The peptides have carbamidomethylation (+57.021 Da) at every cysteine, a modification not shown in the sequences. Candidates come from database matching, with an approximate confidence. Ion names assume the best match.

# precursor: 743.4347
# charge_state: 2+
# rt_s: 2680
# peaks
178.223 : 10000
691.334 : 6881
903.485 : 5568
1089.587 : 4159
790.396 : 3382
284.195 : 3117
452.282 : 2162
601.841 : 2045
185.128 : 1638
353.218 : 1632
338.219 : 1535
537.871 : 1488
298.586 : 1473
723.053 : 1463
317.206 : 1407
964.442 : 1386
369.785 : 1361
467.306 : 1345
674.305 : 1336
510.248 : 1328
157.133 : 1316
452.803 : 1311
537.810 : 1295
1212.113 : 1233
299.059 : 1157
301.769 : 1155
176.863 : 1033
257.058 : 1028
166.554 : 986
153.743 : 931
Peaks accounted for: y6 691.33; y7 790.40; y8 903.49; y10 1089.59; y11^2+ 601.84; b2 185.13; b3 284.20; y6-17 674.31; a2 157.13
Interpretation: ALVLSVLVGEDSKR [probable]
Molecular formula: C65H116N18O21 | Calculated monoisotopic mass: 1484.8562 Da | Mass error: -0.9 ppm | Bond coverage: 6 of 13 | Source protein: EcsC protein family protein (MSMEG_5048, A0R2B0) | Position in protein: 137-150 | Taxon: Mycolicibacterium smegmatis | Order not fixed by the main ion series: A1-L2, S5-V6, G9-R14

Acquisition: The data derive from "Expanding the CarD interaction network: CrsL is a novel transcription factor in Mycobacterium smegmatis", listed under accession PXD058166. The sample is from Mycolicibacterium smegmatis. Protease used: trypsin. Acquisition: HCD on Orbitrap Fusion Lumos.